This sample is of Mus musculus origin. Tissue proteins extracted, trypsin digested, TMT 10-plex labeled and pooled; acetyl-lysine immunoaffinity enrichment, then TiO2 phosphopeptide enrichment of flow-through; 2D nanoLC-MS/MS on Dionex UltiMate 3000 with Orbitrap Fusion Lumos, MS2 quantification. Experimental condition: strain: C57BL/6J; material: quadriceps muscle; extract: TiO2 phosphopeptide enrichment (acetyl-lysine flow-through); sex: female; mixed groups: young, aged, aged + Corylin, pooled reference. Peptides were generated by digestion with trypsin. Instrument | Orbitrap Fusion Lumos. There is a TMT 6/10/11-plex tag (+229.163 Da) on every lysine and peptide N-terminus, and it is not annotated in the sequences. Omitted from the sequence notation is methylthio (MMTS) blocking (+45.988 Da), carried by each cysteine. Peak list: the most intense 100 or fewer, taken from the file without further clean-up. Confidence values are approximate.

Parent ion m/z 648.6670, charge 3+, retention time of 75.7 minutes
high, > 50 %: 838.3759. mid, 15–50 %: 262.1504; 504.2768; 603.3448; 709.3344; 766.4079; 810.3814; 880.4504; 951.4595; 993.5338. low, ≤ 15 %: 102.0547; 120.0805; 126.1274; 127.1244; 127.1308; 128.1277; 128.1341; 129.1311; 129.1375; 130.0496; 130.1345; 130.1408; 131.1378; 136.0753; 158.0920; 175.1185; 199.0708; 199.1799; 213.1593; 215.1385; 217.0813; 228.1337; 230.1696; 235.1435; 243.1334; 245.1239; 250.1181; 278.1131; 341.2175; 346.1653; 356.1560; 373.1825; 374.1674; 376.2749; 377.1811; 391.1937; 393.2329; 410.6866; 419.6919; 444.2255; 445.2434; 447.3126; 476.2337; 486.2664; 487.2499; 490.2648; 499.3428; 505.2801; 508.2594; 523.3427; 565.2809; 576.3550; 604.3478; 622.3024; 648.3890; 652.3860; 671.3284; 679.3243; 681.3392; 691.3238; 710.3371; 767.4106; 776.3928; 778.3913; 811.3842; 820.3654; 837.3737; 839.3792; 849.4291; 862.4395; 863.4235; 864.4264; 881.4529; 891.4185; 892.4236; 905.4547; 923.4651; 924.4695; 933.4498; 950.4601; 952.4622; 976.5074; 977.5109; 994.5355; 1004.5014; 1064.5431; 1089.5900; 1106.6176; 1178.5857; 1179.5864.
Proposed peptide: YDGGSEIINYVLESR [very strong]
Modified residues: only the fixed ones
Chemical formula: C83[13C]4H135N20[15N]O29
Calculated monoisotopic mass: 1942.9839 Da
Error: -2.4 ppm
Explained intensity: 89%
Cleavages seen: 14 of 14
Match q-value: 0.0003
Order not shown by the fragments: none
Ion assignments:
  175.1185 y1
  262.1504 y2
  391.1937 y3
  504.2768 y4
  603.3448 y5
  766.4079 y6
  880.4504 y7
  993.5338 y8
  1106.6176 y9
  393.2329 b1
  508.2594 b2
  565.2809 b3
  622.3024 b4
  709.3344 b5
  838.3759 b6
  951.4595 b7
  1064.5431 b8
  1178.5857 b9
  158.0920 y1-NH3
  245.1239 y2-NH3
  373.1825 y3-H2O
  374.1674 y3-NH3
  486.2664 y4-H2O
  487.2499 y4-NH3
  862.4395 y7-H2O
  863.4235 y7-NH3
  976.5074 y8-NH3
  1089.5900 y9-NH3
  691.3238 b5-H2O
  820.3654 b6-H2O
  933.4498 b7-H2O
  681.3392 a5
  810.3814 a6
  923.4651 a7
  199.0708 int SE-H2O
  213.1593 int VL
  215.1385 int EI-CO
  217.0813 int SE
  228.1337 int IN
  243.1334 int EI
  250.1181 int NY-CO
  278.1131 int NY
  341.2175 int IIN
  377.1811 int NYV
  490.2648 int INYV
  102.0547 imm(E)
  136.0753 imm(Y)
  230.1696 cleaved tag
  126.1274 reporter
  127.1244 reporter
  127.1308 reporter
  128.1277 reporter
  128.1341 reporter
  129.1311 reporter
  129.1375 reporter
  130.1345 reporter
  130.1408 reporter
  131.1378 reporter
  505.2801 y4 M+1
  604.3478 y5 M+1
  710.3371 b5 M+1
  767.4106 y6 M+1
  811.3842 a6 M+1
  839.3792 b6 M+1
  864.4264 y7-NH3 M+1
  881.4529 y7 M+1
  924.4695 a7 M+1
  952.4622 b7 M+1
  977.5109 y8-NH3 M+1
  994.5355 y8 M+1
  1179.5864 b9 M+1